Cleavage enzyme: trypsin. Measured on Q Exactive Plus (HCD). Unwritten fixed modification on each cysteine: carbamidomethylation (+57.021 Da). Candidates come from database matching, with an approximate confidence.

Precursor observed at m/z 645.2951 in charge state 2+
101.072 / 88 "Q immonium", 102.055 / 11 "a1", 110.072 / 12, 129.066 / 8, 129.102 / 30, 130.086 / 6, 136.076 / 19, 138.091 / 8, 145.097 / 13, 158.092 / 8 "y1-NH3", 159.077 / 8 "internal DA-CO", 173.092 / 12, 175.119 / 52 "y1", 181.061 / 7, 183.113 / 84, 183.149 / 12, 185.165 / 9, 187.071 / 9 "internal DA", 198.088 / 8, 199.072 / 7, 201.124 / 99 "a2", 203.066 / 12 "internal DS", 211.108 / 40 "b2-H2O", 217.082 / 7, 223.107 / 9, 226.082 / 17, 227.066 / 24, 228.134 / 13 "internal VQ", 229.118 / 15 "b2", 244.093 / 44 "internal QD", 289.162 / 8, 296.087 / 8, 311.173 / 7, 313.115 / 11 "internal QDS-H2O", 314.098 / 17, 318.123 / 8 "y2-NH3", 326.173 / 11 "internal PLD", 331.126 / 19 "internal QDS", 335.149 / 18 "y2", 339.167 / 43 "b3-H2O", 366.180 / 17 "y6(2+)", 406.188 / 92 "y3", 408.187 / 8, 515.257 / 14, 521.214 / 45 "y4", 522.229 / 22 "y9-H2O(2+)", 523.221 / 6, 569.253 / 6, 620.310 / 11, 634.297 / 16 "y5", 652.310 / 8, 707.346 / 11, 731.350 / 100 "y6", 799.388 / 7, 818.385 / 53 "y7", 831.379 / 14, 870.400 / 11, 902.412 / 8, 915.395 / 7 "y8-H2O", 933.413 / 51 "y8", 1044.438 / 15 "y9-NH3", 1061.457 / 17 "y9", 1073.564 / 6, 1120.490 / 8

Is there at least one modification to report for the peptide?
No.

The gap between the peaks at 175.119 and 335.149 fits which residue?
The step is 160.030; cysteine (C) with carbamidomethylation has residue mass 160.031 and matches it.

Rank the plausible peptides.
EVQDSPLDACR (99%)

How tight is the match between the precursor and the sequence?
The m/z calculates to 645.2932, so the error is +3.0 ppm.

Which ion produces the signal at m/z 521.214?
The ion observed at m/z 521.214 is y4. It represents the last 4 residues (DACR), charge 1+.

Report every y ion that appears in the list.
y1, y2, y3, y4, y5, y6, y7, y8 and y9.